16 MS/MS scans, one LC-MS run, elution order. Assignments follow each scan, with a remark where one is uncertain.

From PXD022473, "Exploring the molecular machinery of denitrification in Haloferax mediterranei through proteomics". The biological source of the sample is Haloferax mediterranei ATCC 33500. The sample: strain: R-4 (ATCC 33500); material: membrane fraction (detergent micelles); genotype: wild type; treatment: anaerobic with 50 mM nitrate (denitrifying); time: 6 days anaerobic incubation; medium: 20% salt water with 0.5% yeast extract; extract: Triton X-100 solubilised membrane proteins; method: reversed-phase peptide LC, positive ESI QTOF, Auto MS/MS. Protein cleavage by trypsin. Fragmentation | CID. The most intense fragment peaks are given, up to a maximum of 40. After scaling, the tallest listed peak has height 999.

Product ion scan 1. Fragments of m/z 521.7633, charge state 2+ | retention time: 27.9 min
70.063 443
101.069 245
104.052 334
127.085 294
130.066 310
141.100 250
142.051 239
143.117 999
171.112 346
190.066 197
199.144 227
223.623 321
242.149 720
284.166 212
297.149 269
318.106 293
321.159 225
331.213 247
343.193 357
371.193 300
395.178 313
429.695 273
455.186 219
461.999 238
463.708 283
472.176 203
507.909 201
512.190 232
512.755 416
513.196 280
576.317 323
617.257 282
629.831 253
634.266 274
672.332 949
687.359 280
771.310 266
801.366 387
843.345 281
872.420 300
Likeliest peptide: GLAEPEDGVR, low, 50%
Peak assignments: P immonium 70.063, a2 143.117, b2 171.112, b3 242.149, y3 331.213, b4 371.193, prec-H2O(2+) 512.755, y6 672.332, y7 801.366, y8 872.420

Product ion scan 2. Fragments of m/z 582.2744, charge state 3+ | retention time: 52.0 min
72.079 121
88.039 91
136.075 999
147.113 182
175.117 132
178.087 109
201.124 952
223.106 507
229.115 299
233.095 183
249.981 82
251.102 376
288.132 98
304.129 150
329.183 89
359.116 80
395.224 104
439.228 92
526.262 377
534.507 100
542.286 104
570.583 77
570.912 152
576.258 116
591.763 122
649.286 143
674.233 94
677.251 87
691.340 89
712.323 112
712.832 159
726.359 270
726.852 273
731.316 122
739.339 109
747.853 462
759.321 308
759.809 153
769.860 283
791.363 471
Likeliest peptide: YSAGADDFEK[Carbamyl]WEKR, very low, 20%; or YSAGADDFEKWEK[Carbamyl]R, very low, 15%
Peak assignments, taking the likeliest candidate: D immonium 88.039, Y immonium 136.075, y1 175.117, a2 223.106, b2-H2O 233.095, b2 251.102, b3-H2O 304.129, int(GADD) 359.116, y5(2+) 395.224, prec-H2O(3+) 576.258, y11(2+) 712.323, y12-NH3(2+) 739.339, y12(2+) 747.853, y13(2+) 791.363

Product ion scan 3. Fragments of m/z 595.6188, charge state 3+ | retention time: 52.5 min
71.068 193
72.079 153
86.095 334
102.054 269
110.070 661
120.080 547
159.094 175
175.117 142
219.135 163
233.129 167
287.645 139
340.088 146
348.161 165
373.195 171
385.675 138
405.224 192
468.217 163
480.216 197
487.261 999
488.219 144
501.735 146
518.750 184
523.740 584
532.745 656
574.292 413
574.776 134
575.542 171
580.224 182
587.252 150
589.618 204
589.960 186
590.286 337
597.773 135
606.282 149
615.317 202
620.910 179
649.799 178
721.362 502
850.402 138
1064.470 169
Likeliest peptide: EVHLHDGFEFSPTNR, high, 85%
Peak assignments: V immonium 72.079, L/I immonium 86.095, a1 102.054, H immonium 110.070, F immonium 120.080, y1 175.117, b3-H2O 348.161, b8(2+) 468.217, y4 487.261, y9-H2O(2+) 518.750, b9-H2O(2+) 523.740, b9(2+) 532.745, y5 574.292, prec-H2O(3+) 589.618, b10(2+) 606.282, b11(2+) 649.799, y6 721.362, y7 850.402, b9 1064.470

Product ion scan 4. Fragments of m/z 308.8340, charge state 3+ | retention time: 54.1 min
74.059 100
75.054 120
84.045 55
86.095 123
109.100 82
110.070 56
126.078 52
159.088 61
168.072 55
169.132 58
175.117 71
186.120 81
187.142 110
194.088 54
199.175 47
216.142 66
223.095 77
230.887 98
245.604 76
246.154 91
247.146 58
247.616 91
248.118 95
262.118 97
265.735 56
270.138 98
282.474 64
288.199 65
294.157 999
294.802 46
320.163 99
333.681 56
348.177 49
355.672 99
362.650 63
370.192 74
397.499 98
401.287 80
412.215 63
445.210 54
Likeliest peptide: TIALELAR plus a calcium ion in place of two protons (+37.947 Da), site not determined, low, 45%; or TLALELAR plus a calcium ion in place of two protons (+37.947 Da), site not determined, very low, 10%
Peak assignments, taking the likeliest candidate: a1 74.059, L/I immonium 86.095, y1 175.117, a2 187.142, y2 246.154, y5(2+) 320.163, y6(2+) 355.672, y7(2+) 412.215

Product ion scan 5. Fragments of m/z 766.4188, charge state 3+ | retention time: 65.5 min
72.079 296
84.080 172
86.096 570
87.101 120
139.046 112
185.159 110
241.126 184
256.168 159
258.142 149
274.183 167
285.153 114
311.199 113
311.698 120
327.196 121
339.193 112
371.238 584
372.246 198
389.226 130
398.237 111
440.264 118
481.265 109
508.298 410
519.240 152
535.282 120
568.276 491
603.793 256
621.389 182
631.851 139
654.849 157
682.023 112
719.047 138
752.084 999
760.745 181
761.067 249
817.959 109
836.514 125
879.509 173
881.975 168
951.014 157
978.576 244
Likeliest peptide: AAIAAHEEGADVAIVSK[Carbamyl]LHPVR, high, 90%
Peak assignments: V immonium 72.079, L/I immonium 86.096, b3 256.168, y2 274.183, y5(2+) 311.199, b4 327.196, y3 371.238, b5 398.237, y7(2+) 440.264, y4 508.298, b12(2+) 568.276, b13(2+) 603.793, y5 621.389, prec-NH3(3+) 760.745, y7 879.509, y16(2+) 881.975, y8 978.576

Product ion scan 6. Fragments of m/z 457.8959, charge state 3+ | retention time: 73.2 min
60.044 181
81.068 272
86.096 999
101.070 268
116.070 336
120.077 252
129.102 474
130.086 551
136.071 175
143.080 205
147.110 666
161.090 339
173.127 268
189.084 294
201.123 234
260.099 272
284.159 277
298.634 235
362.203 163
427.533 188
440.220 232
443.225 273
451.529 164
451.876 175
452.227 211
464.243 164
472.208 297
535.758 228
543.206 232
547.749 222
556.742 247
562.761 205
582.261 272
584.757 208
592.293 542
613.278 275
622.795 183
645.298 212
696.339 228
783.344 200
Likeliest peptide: unknown

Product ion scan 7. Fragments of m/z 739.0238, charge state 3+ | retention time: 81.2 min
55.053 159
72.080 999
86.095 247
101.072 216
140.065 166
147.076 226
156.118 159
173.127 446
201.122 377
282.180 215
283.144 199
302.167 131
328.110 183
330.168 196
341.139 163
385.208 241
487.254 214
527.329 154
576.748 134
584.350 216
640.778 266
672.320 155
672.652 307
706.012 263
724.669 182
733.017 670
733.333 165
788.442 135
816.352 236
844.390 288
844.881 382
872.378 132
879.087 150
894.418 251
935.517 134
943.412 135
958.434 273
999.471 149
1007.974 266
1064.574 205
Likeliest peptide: VTVEVGTQANDGAFGFGPAAIR, carrying a potassium ion in place of a proton (+37.956 Da) at an undetermined site, low, 40%
Peak assignments: V immonium 72.080, L/I immonium 86.095, Q immonium 101.072, a2 173.127, b2 201.122, b3-H2O 282.180, int(TVE) 330.168, int(VEVG) 385.208, y5 527.329, y6 584.350, y20(3+) 672.320, y20(3+) iso1 672.652, prec-H2O(3+) 733.017, prec-NH3(3+) 733.333, y8 788.442, y17(2+) 844.390, y9 935.517, y19(2+) 958.434, y20-NH3(2+) 999.471, y20(2+) 1007.974

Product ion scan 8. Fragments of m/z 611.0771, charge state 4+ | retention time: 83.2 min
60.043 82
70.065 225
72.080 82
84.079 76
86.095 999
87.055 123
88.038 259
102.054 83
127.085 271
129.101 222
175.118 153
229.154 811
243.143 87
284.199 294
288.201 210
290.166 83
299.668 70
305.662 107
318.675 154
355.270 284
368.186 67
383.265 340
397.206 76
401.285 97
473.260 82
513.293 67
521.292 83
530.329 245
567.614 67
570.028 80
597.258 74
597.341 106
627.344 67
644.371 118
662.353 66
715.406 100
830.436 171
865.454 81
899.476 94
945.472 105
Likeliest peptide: KNPVGTGPFK[Carbamyl]LSNLDDANEIIR, very low, 35%
Peak assignments: P immonium 70.065, V immonium 72.080, L/I immonium 86.095, N immonium 87.055, D immonium 88.038, E immonium 102.054, y1 175.118, b2 243.143, y2 288.201, b6-H2O(2+) 290.166, b7-H2O(2+) 318.675, y3 401.285, y4 530.329, b6 597.341, y5-NH3 627.344, y5 644.371, y6 715.406, y7 830.436, b17(2+) 899.476, y8 945.472

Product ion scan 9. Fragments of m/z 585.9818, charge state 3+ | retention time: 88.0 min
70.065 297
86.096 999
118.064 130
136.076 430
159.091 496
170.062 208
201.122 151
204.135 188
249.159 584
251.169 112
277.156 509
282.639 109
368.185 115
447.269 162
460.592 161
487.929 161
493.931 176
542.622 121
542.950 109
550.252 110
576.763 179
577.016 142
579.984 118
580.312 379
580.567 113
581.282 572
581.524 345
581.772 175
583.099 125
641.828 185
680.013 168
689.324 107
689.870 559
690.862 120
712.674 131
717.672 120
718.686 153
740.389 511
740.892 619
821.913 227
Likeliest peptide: unassigned

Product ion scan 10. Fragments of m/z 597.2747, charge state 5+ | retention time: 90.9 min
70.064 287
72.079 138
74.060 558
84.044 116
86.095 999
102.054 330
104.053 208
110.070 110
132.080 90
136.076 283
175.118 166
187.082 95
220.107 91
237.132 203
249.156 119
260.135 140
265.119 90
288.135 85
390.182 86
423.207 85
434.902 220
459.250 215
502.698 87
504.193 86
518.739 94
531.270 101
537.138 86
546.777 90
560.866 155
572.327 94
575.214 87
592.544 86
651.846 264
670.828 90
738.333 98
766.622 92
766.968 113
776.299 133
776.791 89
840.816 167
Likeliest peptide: TWVHPETDETM[Oxidation]EGEPLYEDILFHR and a sodium ion in place of a proton (+21.982 Da), position not fixed by the fragments, low, 40%
Peak assignments: P immonium 70.064, V immonium 72.079, a1 74.060, E-H2O immonium 84.044, L/I immonium 86.095, E immonium 102.054, M immonium 104.053, H immonium 110.070, Y immonium 136.076, y1 175.118, a2 260.135, b2 288.135, y10(3+) 434.902, y3 459.250, y8(2+) 546.777, y4 572.327, y10(2+) 651.846, b13(2+) 776.299, b14(2+) 840.816

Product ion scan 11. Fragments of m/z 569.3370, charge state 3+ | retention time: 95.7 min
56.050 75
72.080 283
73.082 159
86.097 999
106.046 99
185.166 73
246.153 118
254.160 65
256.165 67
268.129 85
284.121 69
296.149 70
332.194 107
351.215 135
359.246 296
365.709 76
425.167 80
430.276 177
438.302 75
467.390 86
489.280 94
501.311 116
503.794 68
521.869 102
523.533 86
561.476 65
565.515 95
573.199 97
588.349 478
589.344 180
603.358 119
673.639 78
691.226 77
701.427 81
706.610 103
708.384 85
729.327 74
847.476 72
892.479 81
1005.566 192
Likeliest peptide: IVHGTLVS[Formyl]GLISAALAR, very low, 35%
Peak assignments: V immonium 72.080, L/I immonium 86.097, a2 185.166, y2 246.153, int(AAL) 256.165, y7(2+) 351.215, y3 359.246, y4 430.276, y5 501.311, y6 588.349, b12(2+) 603.358, y7 701.427, b9 892.479, b10 1005.566

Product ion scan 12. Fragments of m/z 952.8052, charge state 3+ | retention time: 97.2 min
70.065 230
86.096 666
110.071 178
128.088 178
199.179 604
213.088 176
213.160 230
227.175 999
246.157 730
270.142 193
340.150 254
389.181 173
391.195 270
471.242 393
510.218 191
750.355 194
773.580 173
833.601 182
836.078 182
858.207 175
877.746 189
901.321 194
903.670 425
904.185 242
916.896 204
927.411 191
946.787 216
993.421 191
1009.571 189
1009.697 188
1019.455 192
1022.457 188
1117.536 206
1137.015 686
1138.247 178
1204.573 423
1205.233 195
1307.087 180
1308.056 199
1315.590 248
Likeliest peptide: no peptide assigned

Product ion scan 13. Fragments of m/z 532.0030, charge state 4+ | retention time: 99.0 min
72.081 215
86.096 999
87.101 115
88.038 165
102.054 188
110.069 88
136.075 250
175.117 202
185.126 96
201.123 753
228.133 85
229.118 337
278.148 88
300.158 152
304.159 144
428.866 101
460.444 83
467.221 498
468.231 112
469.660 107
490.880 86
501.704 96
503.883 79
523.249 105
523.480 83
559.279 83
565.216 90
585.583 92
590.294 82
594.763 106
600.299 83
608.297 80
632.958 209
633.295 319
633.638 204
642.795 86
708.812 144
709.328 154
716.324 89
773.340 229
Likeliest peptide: DLAVEHDIAVISDEIYER plus a potassium ion in place of a proton (+37.956 Da), site not determined, low, 40%
Peak assignments: V immonium 72.081, L/I immonium 86.096, a1 88.038, E immonium 102.054, H immonium 110.069, Y immonium 136.075, y1 175.117, int(LA) 185.126, a2 201.123, b2 229.118, b3 300.158, y2 304.159, y3 467.221, y16(3+) 632.958, y16(3+) iso1 633.295, b13(2+) 708.812, b14(2+) 773.340

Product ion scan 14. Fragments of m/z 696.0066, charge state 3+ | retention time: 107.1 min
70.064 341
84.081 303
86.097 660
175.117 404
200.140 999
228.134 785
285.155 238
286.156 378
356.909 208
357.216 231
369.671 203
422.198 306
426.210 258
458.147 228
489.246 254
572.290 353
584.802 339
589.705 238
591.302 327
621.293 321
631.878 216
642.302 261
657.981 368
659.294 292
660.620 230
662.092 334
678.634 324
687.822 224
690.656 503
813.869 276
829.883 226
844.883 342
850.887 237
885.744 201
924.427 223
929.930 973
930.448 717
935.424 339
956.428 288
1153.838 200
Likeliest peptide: not identified

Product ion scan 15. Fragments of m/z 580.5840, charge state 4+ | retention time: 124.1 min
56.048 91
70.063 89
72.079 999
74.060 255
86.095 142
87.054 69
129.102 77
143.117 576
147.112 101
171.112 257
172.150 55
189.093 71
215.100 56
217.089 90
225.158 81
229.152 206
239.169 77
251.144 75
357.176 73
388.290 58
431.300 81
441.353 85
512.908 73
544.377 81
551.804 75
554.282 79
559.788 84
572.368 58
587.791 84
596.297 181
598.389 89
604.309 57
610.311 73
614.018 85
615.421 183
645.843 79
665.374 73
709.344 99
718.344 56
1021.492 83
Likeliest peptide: AVLDALDHIGADVVDTVAIIK[Carbamyl]K, low, 40%
Peak assignments: V immonium 72.079, y1(2+) 74.060, L/I immonium 86.095, y1-H2O 129.102, a2 143.117, y1 147.112, b2 171.112, int(DV) 215.100, int(IGAD) 357.176, y3 431.300, y4 544.377, b12(2+) 596.297, y5-NH3 598.389, y5 615.421, b13(2+) 645.843

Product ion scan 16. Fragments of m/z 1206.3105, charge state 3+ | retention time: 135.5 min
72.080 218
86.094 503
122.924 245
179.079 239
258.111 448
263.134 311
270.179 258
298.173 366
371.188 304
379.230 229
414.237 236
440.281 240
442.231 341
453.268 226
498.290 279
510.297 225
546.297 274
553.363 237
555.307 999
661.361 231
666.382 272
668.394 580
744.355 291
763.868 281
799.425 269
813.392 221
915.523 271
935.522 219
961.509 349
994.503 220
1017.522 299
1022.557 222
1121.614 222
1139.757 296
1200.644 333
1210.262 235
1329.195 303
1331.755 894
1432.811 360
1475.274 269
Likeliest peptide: ALDAALLEYGDSLGHVYPLSVTPIVSYILAK[Carbamyl]ER, low, 40%
Peak assignments: V immonium 72.080, L/I immonium 86.094, int(VY) 263.134, int(PLS) 298.173, b4 371.188, b5 442.231, int(PLSVT) 498.290, y4 546.297, b6 555.307, y11(2+) 666.382, b7 668.394, b15(2+) 763.868, b16(2+) 813.392, y7 935.522, b10 1017.522, y8 1022.557, y9 1121.614, prec-NH3(3+) 1200.644, y24(2+) 1329.195, y11 1331.755, y12 1432.811, y26(2+) 1475.274